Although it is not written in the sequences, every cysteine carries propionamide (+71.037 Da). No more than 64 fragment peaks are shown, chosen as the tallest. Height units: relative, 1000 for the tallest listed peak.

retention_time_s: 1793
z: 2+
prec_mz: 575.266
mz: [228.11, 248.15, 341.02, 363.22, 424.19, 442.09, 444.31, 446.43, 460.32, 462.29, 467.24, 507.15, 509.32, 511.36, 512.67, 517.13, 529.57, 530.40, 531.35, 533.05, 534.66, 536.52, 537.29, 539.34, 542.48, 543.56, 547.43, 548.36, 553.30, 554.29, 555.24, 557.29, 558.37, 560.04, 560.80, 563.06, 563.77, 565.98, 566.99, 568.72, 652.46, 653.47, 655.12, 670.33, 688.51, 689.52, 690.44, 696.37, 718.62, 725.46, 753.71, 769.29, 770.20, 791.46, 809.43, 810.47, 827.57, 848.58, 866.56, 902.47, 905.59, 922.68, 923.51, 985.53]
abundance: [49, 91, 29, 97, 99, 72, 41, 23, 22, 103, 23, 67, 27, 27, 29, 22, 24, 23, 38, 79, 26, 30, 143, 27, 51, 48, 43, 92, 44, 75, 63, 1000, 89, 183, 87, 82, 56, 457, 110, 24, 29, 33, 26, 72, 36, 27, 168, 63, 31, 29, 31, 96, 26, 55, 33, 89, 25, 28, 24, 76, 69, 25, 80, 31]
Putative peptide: EN(deam)GGTLDVDTK - highly likely
Modified residues: deamidation on N2 | Calculated mass: 1148.5197 Da | From protein: Formate acetyltransferase (plfB, Q189V5)
Peak labels: {"b2-NH3": 228.11, "y2": 248.15, "y3": 363.22, "b5": 460.32, "y4": 462.29, "precursor-H2O²⁺": 565.98, "b7-H2O": 670.33, "y6": 690.44, "b8-H2O": 769.29, "b8-H2O iso1": 770.20, "y7": 791.46, "y8": 848.58, "b9": 902.47, "y9": 905.59, "b10-H2O": 985.53}

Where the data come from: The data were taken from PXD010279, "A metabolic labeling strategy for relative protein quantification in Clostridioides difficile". The sample comes from Clostridioides difficile 630. Experimental condition: strain: 630Δerm; material: cells; extract: cytosolic protein fraction; medium: brain heart infusion (BHI) complex medium; time: late exponential phase; internal standard: 15N-labelled cells grown on 15N-CDCM. Protein cleavage by trypsin. Measured on LTQ Orbitrap Velos (CID). Expect fragment mass errors of up to 0.5 m/z.